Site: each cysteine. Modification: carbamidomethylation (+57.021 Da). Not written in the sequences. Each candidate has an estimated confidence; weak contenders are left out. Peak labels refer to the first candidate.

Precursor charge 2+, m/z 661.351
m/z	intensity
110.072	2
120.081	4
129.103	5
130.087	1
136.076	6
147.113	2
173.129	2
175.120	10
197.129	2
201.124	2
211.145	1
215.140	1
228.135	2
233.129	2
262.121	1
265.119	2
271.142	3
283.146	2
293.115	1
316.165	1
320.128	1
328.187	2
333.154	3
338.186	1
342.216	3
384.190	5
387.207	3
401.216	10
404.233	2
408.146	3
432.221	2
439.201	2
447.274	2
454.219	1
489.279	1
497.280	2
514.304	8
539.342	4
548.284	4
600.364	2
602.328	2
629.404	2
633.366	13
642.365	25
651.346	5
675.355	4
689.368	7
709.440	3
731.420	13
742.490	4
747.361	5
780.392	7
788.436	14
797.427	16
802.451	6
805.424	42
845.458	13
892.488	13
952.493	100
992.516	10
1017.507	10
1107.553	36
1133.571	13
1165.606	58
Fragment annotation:
175.120,y1 +R
401.216,y3 +PE
514.304,y4 +L
642.365,y5 +Q
805.424,y6 +Y
952.493,y7 +F
1165.606,y10 +GGV
271.142,b4
384.190,y3-NH3
129.103,a2
211.145,internal LP
439.201,internal FYQ
120.081,F immonium
136.076,Y immonium
Match: GVGGVFYQLPER [confident, 99%]
Molecular formula: C61H92N16O17
Backbone bonds with an ion: 8 of 11
From protein: DNA-directed RNA polymerase II RPB9 (BN1205_046650, V4ZL37)
Residues: 88-99
Neutral mass: 1320.687 Da
Residues whose order the peaks leave open: G1-V2, P10-E11

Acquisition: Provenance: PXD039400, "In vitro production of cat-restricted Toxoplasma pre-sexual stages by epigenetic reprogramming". The study covers Homo sapiens and Toxoplasma gondii RH. Sample details: strain: RH AP2XII-1 mAID / AP2XI-2 mAID; material: infected human foreskin fibroblast cells; genotype: AP2XII-1 and AP2XI-2 conditional double knockdown (auxin-inducible degron); treatment: indole-3-acetic acid (AP2 depletion); time: 48 h; medium: DMEM with 10% fetal bovine serum. Enzyme: trypsin. Spectrometer: Q Exactive HF.